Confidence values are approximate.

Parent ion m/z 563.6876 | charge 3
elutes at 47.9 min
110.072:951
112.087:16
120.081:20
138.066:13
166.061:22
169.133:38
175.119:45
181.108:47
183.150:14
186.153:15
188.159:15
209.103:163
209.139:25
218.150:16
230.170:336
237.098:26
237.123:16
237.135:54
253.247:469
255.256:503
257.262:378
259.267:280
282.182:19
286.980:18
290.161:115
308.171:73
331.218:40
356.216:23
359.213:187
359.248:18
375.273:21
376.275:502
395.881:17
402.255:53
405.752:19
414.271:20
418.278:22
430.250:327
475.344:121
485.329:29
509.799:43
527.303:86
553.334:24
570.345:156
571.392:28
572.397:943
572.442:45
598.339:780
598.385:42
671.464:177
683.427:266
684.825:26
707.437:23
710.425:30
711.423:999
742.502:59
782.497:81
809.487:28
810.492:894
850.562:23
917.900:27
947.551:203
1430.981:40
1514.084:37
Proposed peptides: {"[+229.1629]-EAPAIVHAVPVK[+229.1629]": "very high"}
PTMs: a TMT 6/10/11-plex tag on the N-terminus and a TMT 6/10/11-plex tag on K12
Formula: C73[13C]8H135N17[15N]2O19
Calculated monoisotopic mass: 1688.0391 Da
Intensity explained: 75%
Bonds covered: 11 of 11
Source protein: Cupin type-1 domain-containing protein (KIW84_024656, A0A9D5BCZ9)
Location: 205-216
Organism: Pisum sativum
Peaks accounted for: b5 = 711.423 | immonium H = 110.072 | y3 = 572.397 | b6 = 810.492 | b4 = 598.339 | y1 = 376.275 | whole tag = 230.170 | b2 = 430.250 | a5 = 683.427 | b7 = 947.551 | b1 = 359.213 | y4 = 671.464 | internal HA = 209.103 | a4 = 570.345 | y2 = 475.344 | b3 = 527.303 | a6 = 782.497 | internal VHA = 308.171 | y5 = 742.502 | internal VH = 237.135 | a2 = 402.255 | internal HA-CO = 181.108 | b8(2+) = 509.799 | a1 = 331.218 | internal VH-CO = 209.139 | internal PAI = 282.182 | y1-NH3 = 359.248

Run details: The sample was taken from Lathyrus oleraceus subsp. oleraceus. Peptides were produced with trypsin as the protease. Spectra were acquired on Q Exactive.